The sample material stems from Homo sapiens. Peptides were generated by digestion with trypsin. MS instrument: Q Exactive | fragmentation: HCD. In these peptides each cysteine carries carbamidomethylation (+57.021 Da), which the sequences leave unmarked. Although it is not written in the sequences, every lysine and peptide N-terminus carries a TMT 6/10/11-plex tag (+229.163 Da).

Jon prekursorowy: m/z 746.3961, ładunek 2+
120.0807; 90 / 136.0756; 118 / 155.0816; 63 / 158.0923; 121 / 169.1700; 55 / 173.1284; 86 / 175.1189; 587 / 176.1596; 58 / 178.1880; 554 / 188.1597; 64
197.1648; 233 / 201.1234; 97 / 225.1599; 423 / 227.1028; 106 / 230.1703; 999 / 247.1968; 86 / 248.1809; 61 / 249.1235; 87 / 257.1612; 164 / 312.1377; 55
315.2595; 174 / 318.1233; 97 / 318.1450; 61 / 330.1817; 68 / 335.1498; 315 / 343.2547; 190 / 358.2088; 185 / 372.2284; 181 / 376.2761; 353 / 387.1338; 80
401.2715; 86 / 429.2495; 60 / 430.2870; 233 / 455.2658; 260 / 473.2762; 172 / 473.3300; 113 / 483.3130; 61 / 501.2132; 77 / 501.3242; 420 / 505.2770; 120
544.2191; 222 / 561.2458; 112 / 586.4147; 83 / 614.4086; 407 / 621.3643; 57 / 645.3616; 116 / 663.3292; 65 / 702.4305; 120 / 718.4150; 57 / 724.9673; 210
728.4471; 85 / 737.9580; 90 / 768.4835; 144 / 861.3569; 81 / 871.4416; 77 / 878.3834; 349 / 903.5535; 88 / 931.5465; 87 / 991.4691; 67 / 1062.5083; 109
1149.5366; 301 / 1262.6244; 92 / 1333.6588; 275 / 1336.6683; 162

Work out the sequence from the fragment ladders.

Neutral precursor mass: 1490.778 Da, from m/z 746.3961 at charge 2+.

y ladder, starting at 19.018 for water plus a proton, read from the C-terminus:
y1 175.1189: +156.1011 = R
y2 335.1498: +160.0309 = C(+57.02)
y4 561.2458: +226.0960 = a gap (could be E + P, in either order)
y 878.3834: +317.1376 = a gap (could be M + W, in either order)
y 991.4691: +113.0857 = L/I
y 1062.5083: +71.0392 = A
y 1149.5366: +87.0283 = S
From the final y ion to the whole peptide (MH+): 342.25 = L/I with the terminal +229.16

b ions: N-terminus first, starting mass one proton (1.007):
b1 343.2547: +342.2474 = L/I with the terminal +229.16
b2 430.2870: +87.0323 = S
b3 501.3242: +71.0372 = A
b4 614.4086: +113.0844 = L/I
b6 768.4835: +154.0749 = a gap (could be G + P, in either order)
b7 931.5465: +163.0630 = Y

Sequence with mass gaps: LSAL<gap 154.0749>Y<gap 226.0960>CR. L stands for leucine or isoleucine, which have the same mass.

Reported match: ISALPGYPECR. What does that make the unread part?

The gap of 154.0749 is PG, calculated 154.074.
The gap of 226.0960 is PE, calculated 226.095.
Whole peptide: calculated 1490.775 Da, measured 1490.778.

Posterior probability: 0.99
Assignments: 136.0756 [imm Y], 158.0923 [y1-NH3], 175.1189 [y1], 230.1703 [cleaved tag], 315.2595 [a1], 318.1233 [y2-NH3], 318.1450 [int(PGY)], 335.1498 [y2], 343.2547 [b1], 387.1338 [int(PEC)], 430.2870 [b2], 473.3300 [a3], 483.3130 [b3-H2O], 501.3242 [b3], 544.2191 [y4-NH3], 561.2458 [y4], 586.4147 [a4], 614.4086 [b4], 768.4835 [b6], 861.3569 [y7-NH3], 878.3834 [y7], 903.5535 [a7], 931.5465 [b7], 991.4691 [y8], 1062.5083 [y9], 1149.5366 [y10]